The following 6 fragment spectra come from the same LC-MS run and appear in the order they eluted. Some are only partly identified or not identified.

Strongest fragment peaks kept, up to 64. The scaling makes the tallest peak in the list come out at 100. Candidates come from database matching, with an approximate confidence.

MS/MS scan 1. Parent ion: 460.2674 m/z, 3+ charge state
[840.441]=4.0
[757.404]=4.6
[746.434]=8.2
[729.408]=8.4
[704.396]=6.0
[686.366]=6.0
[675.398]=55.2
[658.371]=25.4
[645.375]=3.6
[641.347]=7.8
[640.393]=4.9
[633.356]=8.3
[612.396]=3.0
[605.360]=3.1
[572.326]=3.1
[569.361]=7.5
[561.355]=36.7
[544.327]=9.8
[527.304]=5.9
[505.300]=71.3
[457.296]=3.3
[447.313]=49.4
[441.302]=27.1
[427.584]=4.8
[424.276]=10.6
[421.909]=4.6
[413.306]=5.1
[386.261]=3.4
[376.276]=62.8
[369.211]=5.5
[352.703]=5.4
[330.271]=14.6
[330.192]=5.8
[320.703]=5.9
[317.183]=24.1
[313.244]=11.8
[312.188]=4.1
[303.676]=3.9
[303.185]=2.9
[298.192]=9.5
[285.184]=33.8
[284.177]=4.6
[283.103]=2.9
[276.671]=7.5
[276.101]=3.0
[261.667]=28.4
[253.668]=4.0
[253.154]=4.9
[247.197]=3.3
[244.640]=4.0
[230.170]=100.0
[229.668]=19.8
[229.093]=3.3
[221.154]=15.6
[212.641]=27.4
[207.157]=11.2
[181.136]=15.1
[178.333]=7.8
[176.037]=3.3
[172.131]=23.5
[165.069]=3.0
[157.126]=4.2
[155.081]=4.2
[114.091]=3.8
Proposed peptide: K[+229.1629]M[+15.9949]QANNAK[+229.1629] (0.60) / [+229.1629]-KM[+15.9949]QANNAK[+229.1629] (0.20)
Positional isomers that this scan does not fully resolve.
Peak annotations for the first candidate:
[840.441]=4.0 "?"
[757.404]=4.6 "?"
[746.434]=8.2 "y5+"
[729.408]=8.4 "y5-NH3+"
[704.396]=6.0 "b4+"
[686.366]=6.0 "?"
[675.398]=55.2 "y4+"
[658.371]=25.4 "y4-NH3+"
[645.375]=3.6 "?"
[641.347]=7.8 "?"
[640.393]=4.9 "?"
[633.356]=8.3 "b3+"
[612.396]=3.0 "?"
[605.360]=3.1 "a3+"
[572.326]=3.1 "?"
[569.361]=7.5 "b3-CH4SO+"
[561.355]=36.7 "y3+"
[544.327]=9.8 "y3-NH3+"
[527.304]=5.9 "?"
[505.300]=71.3 "b2+"
[457.296]=3.3 "?"
[447.313]=49.4 "y2+"
[441.302]=27.1 "b2-CH4SO+"
[427.584]=4.8 "?"
[424.276]=10.6 "?"
[421.909]=4.6 "?"
[413.306]=5.1 "?"
[386.261]=3.4 "?"
[376.276]=62.8 "y1+"
[369.211]=5.5 "?"
[352.703]=5.4 "b4++"
[330.271]=14.6 "a1+"
[330.192]=5.8 "?"
[320.703]=5.9 "?"
[317.183]=24.1 "b3++"
[313.244]=11.8 "?"
[312.188]=4.1 "?"
[303.676]=3.9 "?"
[303.185]=2.9 "?"
[298.192]=9.5 "?"
[285.184]=33.8 "?"
[284.177]=4.6 "?"
[283.103]=2.9 "?"
[276.671]=7.5 "?"
[276.101]=3.0 "M[+15.9949]Q internal"
[261.667]=28.4 "?"
[253.668]=4.0 "?"
[253.154]=4.9 "b2++"
[247.197]=3.3 "?"
[244.640]=4.0 "b2-NH3++"
[230.170]=100.0 "cleaved tag"
[229.668]=19.8 "?"
[229.093]=3.3 "NN internal"
[221.154]=15.6 "?"
[212.641]=27.4 "?"
[207.157]=11.2 "?"
[181.136]=15.1 "?"
[178.333]=7.8 "?"
[176.037]=3.3 "?"
[172.131]=23.5 "?"
[165.069]=3.0 "?"
[157.126]=4.2 "?"
[155.081]=4.2 "?"
[114.091]=3.8 "?"

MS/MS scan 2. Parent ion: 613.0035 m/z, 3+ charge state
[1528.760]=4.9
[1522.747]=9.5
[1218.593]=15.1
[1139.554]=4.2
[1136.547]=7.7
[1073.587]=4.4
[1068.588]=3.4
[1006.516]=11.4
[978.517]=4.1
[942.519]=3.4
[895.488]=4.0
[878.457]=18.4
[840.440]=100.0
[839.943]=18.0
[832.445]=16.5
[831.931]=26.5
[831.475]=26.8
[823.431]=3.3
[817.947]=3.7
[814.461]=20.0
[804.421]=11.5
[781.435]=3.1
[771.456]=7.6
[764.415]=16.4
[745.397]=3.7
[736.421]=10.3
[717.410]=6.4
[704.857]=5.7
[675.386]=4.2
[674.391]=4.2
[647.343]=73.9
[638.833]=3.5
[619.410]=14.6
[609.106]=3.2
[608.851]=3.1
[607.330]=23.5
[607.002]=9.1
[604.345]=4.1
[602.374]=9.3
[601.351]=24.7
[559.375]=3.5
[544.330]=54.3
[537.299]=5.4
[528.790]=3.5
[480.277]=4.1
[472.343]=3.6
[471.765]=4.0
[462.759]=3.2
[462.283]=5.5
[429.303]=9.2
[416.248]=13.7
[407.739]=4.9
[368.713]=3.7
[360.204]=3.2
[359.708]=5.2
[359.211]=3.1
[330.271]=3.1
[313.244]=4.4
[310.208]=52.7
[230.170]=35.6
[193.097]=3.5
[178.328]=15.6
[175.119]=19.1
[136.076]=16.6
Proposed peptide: K[+229.1629]ADGYNQPDSK[+229.1629]R (0.65) / [+229.1629]-KADGYNQPDSK[+229.1629]R (0.30)
Positional isomers that this scan does not fully resolve.
Peak annotations for the first candidate:
[1528.760]=4.9 "?"
[1522.747]=9.5 "?"
[1218.593]=15.1 "b9+"
[1139.554]=4.2 "?"
[1136.547]=7.7 "?"
[1073.587]=4.4 "y7+"
[1068.588]=3.4 "?"
[1006.516]=11.4 "b7+"
[978.517]=4.1 "a7+"
[942.519]=3.4 "y6-NH3+"
[895.488]=4.0 "?"
[878.457]=18.4 "b6+"
[840.440]=100.0 "?"
[839.943]=18.0 "?"
[832.445]=16.5 "?"
[831.931]=26.5 "?"
[831.475]=26.8 "?"
[823.431]=3.3 "b11-NH3++"
[817.947]=3.7 "?"
[814.461]=20.0 "y5-NH3+"
[804.421]=11.5 "?"
[781.435]=3.1 "?"
[771.456]=7.6 "?"
[764.415]=16.4 "b5+"
[745.397]=3.7 "?"
[736.421]=10.3 "a5+"
[717.410]=6.4 "y4-NH3+"
[704.857]=5.7 "y10++"
[675.386]=4.2 "?"
[674.391]=4.2 "?"
[647.343]=73.9 "y9++"
[638.833]=3.5 "y9-NH3++"
[619.410]=14.6 "y3+"
[609.106]=3.2 "?"
[608.851]=3.1 "?"
[607.330]=23.5 "precursor-NH3+++"
[607.002]=9.1 "precursor-H2O+++"
[604.345]=4.1 "?"
[602.374]=9.3 "?"
[601.351]=24.7 "b4+"
[559.375]=3.5 "?"
[544.330]=54.3 "b3+"
[537.299]=5.4 "y7++"
[528.790]=3.5 "y7-NH3++"
[480.277]=4.1 "y6++"
[472.343]=3.6 "?"
[471.765]=4.0 "y6-NH3++"
[462.759]=3.2 "?"
[462.283]=5.5 "?"
[429.303]=9.2 "b2+"
[416.248]=13.7 "y5++"
[407.739]=4.9 "y5-NH3++"
[368.713]=3.7 "?"
[360.204]=3.2 "?"
[359.708]=5.2 "?"
[359.211]=3.1 "y4-NH3++"
[330.271]=3.1 "a1+"
[313.244]=4.4 "?"
[310.208]=52.7 "y3++"
[230.170]=35.6 "cleaved tag"
[193.097]=3.5 "?"
[178.328]=15.6 "?"
[175.119]=19.1 "y1+"
[136.076]=16.6 "Imm-Y"

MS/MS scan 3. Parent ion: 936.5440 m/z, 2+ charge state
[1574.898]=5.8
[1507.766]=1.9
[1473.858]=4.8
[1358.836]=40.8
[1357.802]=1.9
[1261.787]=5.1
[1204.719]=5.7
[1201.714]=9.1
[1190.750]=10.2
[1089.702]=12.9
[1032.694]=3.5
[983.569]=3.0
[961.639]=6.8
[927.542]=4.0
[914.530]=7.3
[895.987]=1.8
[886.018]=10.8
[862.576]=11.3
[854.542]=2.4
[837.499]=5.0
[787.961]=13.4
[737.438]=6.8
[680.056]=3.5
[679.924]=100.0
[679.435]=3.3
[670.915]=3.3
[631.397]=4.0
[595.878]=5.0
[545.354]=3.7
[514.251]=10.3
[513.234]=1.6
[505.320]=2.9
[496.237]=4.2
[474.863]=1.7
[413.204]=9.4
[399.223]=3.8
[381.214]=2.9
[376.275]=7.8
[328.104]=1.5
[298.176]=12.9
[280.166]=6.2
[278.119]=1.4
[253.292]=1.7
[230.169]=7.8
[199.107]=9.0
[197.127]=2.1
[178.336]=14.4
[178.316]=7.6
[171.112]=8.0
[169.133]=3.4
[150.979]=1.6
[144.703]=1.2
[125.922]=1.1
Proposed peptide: TPVTDPATGAVK[+229.1629]EK[+229.1629] (0.99)
Modified residues: a TMT 6/10/11-plex tag on K12 and a TMT 6/10/11-plex tag on K14 | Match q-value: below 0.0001
Peak annotations:
[1574.898]=5.8 "?"
[1507.766]=1.9 "?"
[1473.858]=4.8 "y10+"
[1358.836]=40.8 "y9+"
[1357.802]=1.9 "?"
[1261.787]=5.1 "y8+"
[1204.719]=5.7 "?"
[1201.714]=9.1 "?"
[1190.750]=10.2 "y7+"
[1089.702]=12.9 "y6+"
[1032.694]=3.5 "?"
[983.569]=3.0 "?"
[961.639]=6.8 "y4+"
[927.542]=4.0 "precursor-H2O++"
[914.530]=7.3 "?"
[895.987]=1.8 "?"
[886.018]=10.8 "y13++"
[862.576]=11.3 "y3+"
[854.542]=2.4 "?"
[837.499]=5.0 "y12++"
[787.961]=13.4 "y11++"
[737.438]=6.8 "y10++"
[680.056]=3.5 "?"
[679.924]=100.0 "y9++"
[679.435]=3.3 "?"
[670.915]=3.3 "y9-H2O++"
[631.397]=4.0 "y8++"
[595.878]=5.0 "y7++"
[545.354]=3.7 "?"
[514.251]=10.3 "b5+"
[513.234]=1.6 "?"
[505.320]=2.9 "y2+"
[496.237]=4.2 "b5-H2O+"
[474.863]=1.7 "?"
[413.204]=9.4 "PVTD internal"
[399.223]=3.8 "b4+"
[381.214]=2.9 "b4-H2O+"
[376.275]=7.8 "y1+"
[328.104]=1.5 "?"
[298.176]=12.9 "b3+"
[280.166]=6.2 "b3-H2O+"
[278.119]=1.4 "?"
[253.292]=1.7 "?"
[230.169]=7.8 "cleaved tag"
[199.107]=9.0 "b2+"
[197.127]=2.1 "PV internal"
[178.336]=14.4 "?"
[178.316]=7.6 "?"
[171.112]=8.0 "a2+"
[169.133]=3.4 "PV-CO internal"
[150.979]=1.6 "?"
[144.703]=1.2 "?"
[125.922]=1.1 "?"

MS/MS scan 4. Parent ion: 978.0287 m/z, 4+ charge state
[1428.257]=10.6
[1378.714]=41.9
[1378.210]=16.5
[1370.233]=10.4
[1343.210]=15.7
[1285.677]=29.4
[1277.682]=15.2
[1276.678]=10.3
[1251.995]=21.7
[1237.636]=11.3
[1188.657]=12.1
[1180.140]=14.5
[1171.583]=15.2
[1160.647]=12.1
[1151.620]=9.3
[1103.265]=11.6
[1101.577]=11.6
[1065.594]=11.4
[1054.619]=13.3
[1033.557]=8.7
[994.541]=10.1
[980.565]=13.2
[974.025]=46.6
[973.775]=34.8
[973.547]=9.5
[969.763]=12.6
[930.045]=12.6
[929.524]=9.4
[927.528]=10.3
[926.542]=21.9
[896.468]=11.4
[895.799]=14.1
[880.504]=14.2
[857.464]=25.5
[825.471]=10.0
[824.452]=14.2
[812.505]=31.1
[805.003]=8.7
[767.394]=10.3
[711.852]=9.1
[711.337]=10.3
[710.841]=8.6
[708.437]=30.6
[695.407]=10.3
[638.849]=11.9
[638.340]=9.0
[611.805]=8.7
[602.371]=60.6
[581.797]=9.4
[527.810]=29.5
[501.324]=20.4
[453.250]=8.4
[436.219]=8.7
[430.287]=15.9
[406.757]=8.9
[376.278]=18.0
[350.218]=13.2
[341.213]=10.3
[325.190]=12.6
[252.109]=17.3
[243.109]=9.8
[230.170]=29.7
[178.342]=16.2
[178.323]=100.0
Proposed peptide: [+229.1629]-TVATPLNQVAN[+0.9840]PNSAIFGGARPREEVVQK[+229.1629]EQE (0.35) / [+229.1629]-TVATPLNQVANPN[+0.9840]SAIFGGARPREEVVQK[+229.1629]EQE (0.30) / [+229.1629]-TVATPLNQVANPNSAIFGGARPREEVVQK[+229.1629]EQE as its M+1 isotope (0.10)
Peak annotations for the first candidate:
[1428.257]=10.6 "y24++"
[1378.714]=41.9 "y23++"
[1378.210]=16.5 "?"
[1370.233]=10.4 "?"
[1343.210]=15.7 "y22++"
[1285.677]=29.4 "y21++"
[1277.682]=15.2 "?"
[1276.678]=10.3 "y21-H2O++"
[1251.995]=21.7 "?"
[1237.636]=11.3 "?"
[1188.657]=12.1 "?"
[1180.140]=14.5 "y19++"
[1171.583]=15.2 "?"
[1160.647]=12.1 "?"
[1151.620]=9.3 "?"
[1103.265]=11.6 "y28+++"
[1101.577]=11.6 "?"
[1065.594]=11.4 "?"
[1054.619]=13.3 "b8+"
[1033.557]=8.7 "?"
[994.541]=10.1 "?"
[980.565]=13.2 "?"
[974.025]=46.6 "precursor-NH3++++ M+1"
[973.775]=34.8 "precursor-NH3++++"
[973.547]=9.5 "?"
[969.763]=12.6 "?"
[930.045]=12.6 "?"
[929.524]=9.4 "?"
[927.528]=10.3 "?"
[926.542]=21.9 "b7+"
[896.468]=11.4 "?"
[895.799]=14.1 "y22+++"
[880.504]=14.2 "?"
[857.464]=25.5 "y21+++"
[825.471]=10.0 "?"
[824.452]=14.2 "?"
[812.505]=31.1 "b6+"
[805.003]=8.7 "?"
[767.394]=10.3 "?"
[711.852]=9.1 "?"
[711.337]=10.3 "?"
[710.841]=8.6 "?"
[708.437]=30.6 "?"
[695.407]=10.3 "?"
[638.849]=11.9 "?"
[638.340]=9.0 "?"
[611.805]=8.7 "?"
[602.371]=60.6 "b4+"
[581.797]=9.4 "?"
[527.810]=29.5 "?"
[501.324]=20.4 "b3+"
[453.250]=8.4 "PLNQ internal"
[436.219]=8.7 "?"
[430.287]=15.9 "b2+"
[406.757]=8.9 "?"
[376.278]=18.0 "?"
[350.218]=13.2 "?"
[341.213]=10.3 "?"
[325.190]=12.6 "PLN internal"
[252.109]=17.3 "?"
[243.109]=9.8 "?"
[230.170]=29.7 "cleaved tag"
[178.342]=16.2 "?"
[178.323]=100.0 "?"

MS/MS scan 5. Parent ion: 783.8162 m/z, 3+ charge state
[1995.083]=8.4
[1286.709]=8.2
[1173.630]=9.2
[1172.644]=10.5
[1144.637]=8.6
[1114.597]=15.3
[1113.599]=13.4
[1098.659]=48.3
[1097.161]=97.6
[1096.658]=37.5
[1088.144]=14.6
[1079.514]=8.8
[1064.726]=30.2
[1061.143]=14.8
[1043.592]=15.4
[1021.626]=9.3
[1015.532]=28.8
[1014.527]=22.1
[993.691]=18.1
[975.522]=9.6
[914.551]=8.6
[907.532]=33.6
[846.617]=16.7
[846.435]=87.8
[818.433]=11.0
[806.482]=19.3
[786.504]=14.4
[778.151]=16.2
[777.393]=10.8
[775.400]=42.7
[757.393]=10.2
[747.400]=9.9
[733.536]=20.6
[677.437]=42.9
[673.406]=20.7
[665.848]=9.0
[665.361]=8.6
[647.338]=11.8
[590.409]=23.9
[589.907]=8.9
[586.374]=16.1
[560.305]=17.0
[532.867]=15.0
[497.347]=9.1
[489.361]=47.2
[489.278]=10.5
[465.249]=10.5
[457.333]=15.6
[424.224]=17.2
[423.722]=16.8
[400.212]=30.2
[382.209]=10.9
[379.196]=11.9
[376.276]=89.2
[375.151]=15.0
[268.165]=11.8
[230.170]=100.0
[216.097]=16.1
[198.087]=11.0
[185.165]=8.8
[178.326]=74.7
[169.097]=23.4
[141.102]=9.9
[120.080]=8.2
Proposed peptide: K[+229.1629]VESLQEEIAFLK[+229.1629]K[+229.1629] (0.99)
Modified residues: a TMT 6/10/11-plex tag on K1, a TMT 6/10/11-plex tag on K13 and a TMT 6/10/11-plex tag on K14 | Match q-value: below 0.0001
Peak annotations:
[1995.083]=8.4 "?"
[1286.709]=8.2 "?"
[1173.630]=9.2 "?"
[1172.644]=10.5 "b8+"
[1144.637]=8.6 "a8+"
[1114.597]=15.3 "?"
[1113.599]=13.4 "?"
[1098.659]=48.3 "?"
[1097.161]=97.6 "?"
[1096.658]=37.5 "?"
[1088.144]=14.6 "?"
[1079.514]=8.8 "?"
[1064.726]=30.2 "y5+"
[1061.143]=14.8 "?"
[1043.592]=15.4 "b7+"
[1021.626]=9.3 "?"
[1015.532]=28.8 "?"
[1014.527]=22.1 "?"
[993.691]=18.1 "y4+"
[975.522]=9.6 "?"
[914.551]=8.6 "b6+"
[907.532]=33.6 "?"
[846.617]=16.7 "y3+"
[846.435]=87.8 "?"
[818.433]=11.0 "?"
[806.482]=19.3 "?"
[786.504]=14.4 "b5+"
[778.151]=16.2 "precursor-NH3+++"
[777.393]=10.8 "?"
[775.400]=42.7 "?"
[757.393]=10.2 "?"
[747.400]=9.9 "?"
[733.536]=20.6 "y2+"
[677.437]=42.9 "?"
[673.406]=20.7 "b4+"
[665.848]=9.0 "?"
[665.361]=8.6 "?"
[647.338]=11.8 "?"
[590.409]=23.9 "?"
[589.907]=8.9 "?"
[586.374]=16.1 "b3+"
[560.305]=17.0 "?"
[532.867]=15.0 "y5++"
[497.347]=9.1 "y4++"
[489.361]=47.2 "?"
[489.278]=10.5 "?"
[465.249]=10.5 "?"
[457.333]=15.6 "b2+"
[424.224]=17.2 "?"
[423.722]=16.8 "?"
[400.212]=30.2 "?"
[382.209]=10.9 "?"
[379.196]=11.9 "?"
[376.276]=89.2 "y1+"
[375.151]=15.0 "?"
[268.165]=11.8 "?"
[230.170]=100.0 "cleaved tag"
[216.097]=16.1 "?"
[198.087]=11.0 "?"
[185.165]=8.8 "?"
[178.326]=74.7 "?"
[169.097]=23.4 "?"
[141.102]=9.9 "?"
[120.080]=8.2 "Imm-F"

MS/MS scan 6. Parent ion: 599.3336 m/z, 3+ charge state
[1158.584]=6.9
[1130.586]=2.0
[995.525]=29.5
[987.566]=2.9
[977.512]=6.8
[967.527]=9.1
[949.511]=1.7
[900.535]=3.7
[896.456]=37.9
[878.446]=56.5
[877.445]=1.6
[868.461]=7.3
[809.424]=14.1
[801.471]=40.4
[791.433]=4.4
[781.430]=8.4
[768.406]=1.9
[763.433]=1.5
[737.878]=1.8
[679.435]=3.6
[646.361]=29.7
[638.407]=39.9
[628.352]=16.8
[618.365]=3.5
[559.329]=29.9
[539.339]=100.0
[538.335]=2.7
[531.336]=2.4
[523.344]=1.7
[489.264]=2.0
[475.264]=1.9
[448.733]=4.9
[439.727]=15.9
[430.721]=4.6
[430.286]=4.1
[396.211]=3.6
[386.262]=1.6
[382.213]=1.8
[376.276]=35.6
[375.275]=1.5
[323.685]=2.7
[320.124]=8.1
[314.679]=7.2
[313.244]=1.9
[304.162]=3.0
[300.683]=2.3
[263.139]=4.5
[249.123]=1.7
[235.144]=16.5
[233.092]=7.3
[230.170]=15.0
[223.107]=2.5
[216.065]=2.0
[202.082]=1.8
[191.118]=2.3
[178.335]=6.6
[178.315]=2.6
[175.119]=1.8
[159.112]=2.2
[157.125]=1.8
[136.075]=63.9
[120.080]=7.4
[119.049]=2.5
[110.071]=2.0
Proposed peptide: [+229.1629]-K[+72.0211]ESYSVYVYK[+229.1629] (0.75)
Peak annotations:
[1158.584]=6.9 "b7+"
[1130.586]=2.0 "a7+"
[995.525]=29.5 "b6+"
[987.566]=2.9 "y6+"
[977.512]=6.8 "b6-H2O+"
[967.527]=9.1 "a6+"
[949.511]=1.7 "?"
[900.535]=3.7 "y5+"
[896.456]=37.9 "b5+"
[878.446]=56.5 "b5-H2O+"
[877.445]=1.6 "?"
[868.461]=7.3 "a5+"
[809.424]=14.1 "b4+"
[801.471]=40.4 "y4+"
[791.433]=4.4 "?"
[781.430]=8.4 "a4+"
[768.406]=1.9 "?"
[763.433]=1.5 "?"
[737.878]=1.8 "?"
[679.435]=3.6 "?"
[646.361]=29.7 "b3+"
[638.407]=39.9 "y3+"
[628.352]=16.8 "b3-H2O+"
[618.365]=3.5 "a3+"
[559.329]=29.9 "b2+"
[539.339]=100.0 "y2+"
[538.335]=2.7 "?"
[531.336]=2.4 "a2+"
[523.344]=1.7 "?"
[489.264]=2.0 "b6-H2O++"
[475.264]=1.9 "?"
[448.733]=4.9 "b5++"
[439.727]=15.9 "b5-H2O++"
[430.721]=4.6 "?"
[430.286]=4.1 "b1+"
[396.211]=3.6 "b4-H2O++"
[386.262]=1.6 "?"
[382.213]=1.8 "?"
[376.276]=35.6 "y1+"
[375.275]=1.5 "?"
[323.685]=2.7 "b3++"
[320.124]=8.1 "?"
[314.679]=7.2 "b3-H2O++"
[313.244]=1.9 "?"
[304.162]=3.0 "?"
[300.683]=2.3 "?"
[263.139]=4.5 "VY internal"
[249.123]=1.7 "?"
[235.144]=16.5 "VY-CO internal"
[233.092]=7.3 "?"
[230.170]=15.0 "cleaved tag"
[223.107]=2.5 "?"
[216.065]=2.0 "?"
[202.082]=1.8 "?"
[191.118]=2.3 "?"
[178.335]=6.6 "?"
[178.315]=2.6 "?"
[175.119]=1.8 "?"
[159.112]=2.2 "?"
[157.125]=1.8 "?"
[136.075]=63.9 "Imm-Y"
[120.080]=7.4 "?"
[119.049]=2.5 "?"
[110.071]=2.0 "?"

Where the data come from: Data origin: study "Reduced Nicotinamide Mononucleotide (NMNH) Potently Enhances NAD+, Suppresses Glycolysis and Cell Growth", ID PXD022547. Sample source (organism): Homo sapiens. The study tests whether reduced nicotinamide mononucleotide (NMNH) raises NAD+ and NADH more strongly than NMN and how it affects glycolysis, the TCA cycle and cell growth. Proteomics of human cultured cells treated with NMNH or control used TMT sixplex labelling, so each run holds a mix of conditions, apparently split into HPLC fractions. Sample details: material: cultured cells. Digestion enzyme: trypsin. Spectra were recorded on Orbitrap Fusion Lumos using HCD fragmentation.